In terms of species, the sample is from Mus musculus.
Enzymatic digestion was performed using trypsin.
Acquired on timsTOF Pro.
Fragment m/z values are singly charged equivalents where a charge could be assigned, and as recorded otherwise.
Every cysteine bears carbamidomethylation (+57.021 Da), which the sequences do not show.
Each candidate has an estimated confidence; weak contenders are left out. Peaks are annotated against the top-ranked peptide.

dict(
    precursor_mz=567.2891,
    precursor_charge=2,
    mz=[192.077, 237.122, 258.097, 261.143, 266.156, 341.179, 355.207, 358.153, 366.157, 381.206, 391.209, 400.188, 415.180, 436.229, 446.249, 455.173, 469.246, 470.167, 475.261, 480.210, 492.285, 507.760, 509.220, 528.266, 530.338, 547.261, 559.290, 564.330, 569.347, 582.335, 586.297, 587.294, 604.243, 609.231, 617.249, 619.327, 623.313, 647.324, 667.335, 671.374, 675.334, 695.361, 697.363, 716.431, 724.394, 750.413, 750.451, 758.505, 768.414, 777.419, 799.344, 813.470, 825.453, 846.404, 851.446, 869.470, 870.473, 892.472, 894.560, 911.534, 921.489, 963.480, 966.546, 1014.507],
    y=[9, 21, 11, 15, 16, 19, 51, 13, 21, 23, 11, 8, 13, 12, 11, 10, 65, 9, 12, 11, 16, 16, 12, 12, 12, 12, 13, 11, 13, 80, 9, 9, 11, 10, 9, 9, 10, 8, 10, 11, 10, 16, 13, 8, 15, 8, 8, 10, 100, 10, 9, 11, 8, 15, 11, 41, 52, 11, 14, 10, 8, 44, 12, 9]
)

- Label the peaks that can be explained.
  y3+ 355.207, y4+ 469.246, y5+ 582.335, y6+ 768.414, y7+ 869.470, y7-H2O+ 851.446, y8-H2O+ 1014.507, y8-H2O++ 507.760, b5-H2O+ 647.324, a2+ 237.122, int(LNAH) 436.229

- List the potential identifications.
  TYTWLNAHK
How sure: 99%
Alternative assignments: -